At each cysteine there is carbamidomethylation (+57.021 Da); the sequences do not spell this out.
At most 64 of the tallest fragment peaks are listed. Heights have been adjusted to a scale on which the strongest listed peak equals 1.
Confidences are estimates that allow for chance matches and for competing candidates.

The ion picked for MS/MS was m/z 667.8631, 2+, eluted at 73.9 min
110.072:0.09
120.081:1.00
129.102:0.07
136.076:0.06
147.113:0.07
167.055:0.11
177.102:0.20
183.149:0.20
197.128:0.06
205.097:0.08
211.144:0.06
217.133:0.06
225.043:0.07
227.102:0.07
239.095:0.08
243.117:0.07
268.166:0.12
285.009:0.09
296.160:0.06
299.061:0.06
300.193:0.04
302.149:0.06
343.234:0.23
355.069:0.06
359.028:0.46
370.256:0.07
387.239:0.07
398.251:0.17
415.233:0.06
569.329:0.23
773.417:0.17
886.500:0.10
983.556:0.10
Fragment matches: y1 at 147.11, y3 at 343.23, y5 at 569.33, y7 at 773.42, y8 at 886.50, y9 at 983.56, b2 at 205.10, y1-H2O at 129.10, a2 at 177.10, int(PL-CO) at 183.15, int(PV) at 197.13, int(PL) at 211.14, int(PE) at 227.10, int(PLG) at 268.17, int(GFP) at 302.15, int(FPLG) at 415.23, immonium F at 120.08
Peptide: GFFPLGFPEPVK (confidence 0.99)
Molecular formula: C68H95N13O15; Error: +3.4 ppm; Share of listed intensity explained: 64%; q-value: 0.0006

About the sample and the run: The biological material was derived from Equus caballus. Sample conditions: material: synovial fluid; extract: ProteoMiner depleted. The sample was digested using trypsin. Instrument: Q Exactive.